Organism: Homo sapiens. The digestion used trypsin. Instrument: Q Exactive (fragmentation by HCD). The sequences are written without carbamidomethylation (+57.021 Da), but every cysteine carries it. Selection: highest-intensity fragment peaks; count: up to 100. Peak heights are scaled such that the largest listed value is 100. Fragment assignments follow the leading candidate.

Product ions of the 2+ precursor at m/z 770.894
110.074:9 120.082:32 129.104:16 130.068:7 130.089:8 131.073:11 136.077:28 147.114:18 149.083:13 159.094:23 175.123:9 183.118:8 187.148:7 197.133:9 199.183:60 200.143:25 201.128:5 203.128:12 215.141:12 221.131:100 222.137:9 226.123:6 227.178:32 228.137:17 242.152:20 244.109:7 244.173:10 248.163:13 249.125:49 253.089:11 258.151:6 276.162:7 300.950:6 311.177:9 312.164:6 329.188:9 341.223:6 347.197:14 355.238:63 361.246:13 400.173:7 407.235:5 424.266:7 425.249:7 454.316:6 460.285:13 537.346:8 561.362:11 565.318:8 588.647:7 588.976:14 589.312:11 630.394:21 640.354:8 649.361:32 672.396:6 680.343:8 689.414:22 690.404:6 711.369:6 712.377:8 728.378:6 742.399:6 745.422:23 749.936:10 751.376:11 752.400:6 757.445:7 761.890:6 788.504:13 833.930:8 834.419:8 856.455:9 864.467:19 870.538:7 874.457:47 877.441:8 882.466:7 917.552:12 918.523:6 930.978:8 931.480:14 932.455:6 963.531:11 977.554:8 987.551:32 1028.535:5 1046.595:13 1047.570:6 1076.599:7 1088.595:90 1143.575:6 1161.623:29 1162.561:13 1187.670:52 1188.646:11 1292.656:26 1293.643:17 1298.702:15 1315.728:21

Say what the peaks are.
mz,ion
147.11,y1
248.16,y2
361.25,y3
561.36,y5
689.41,y6
788.50,y7
917.55,y8
1046.60,y9
1161.62,y10
1292.66,y11
249.13,b2
129.10,y1-H2O
130.09,y1-NH3
672.40,y6-NH3
1143.58,y10-H2O
711.37,y12-H2O 2+
221.13,a2
761.89,prec-H2O 2+
120.08,imm. F

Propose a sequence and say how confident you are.
TFMDEEVQSILTK
Confidence: very strong, 99%

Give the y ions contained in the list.
y1, y2, y3, y5, y6, y7, y8, y9, y10 and y11.

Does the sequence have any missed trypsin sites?
Count: 0.

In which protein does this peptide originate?
Small ribosomal subunit protein mS22 (MRPS22, P82650), residues 69 to 81.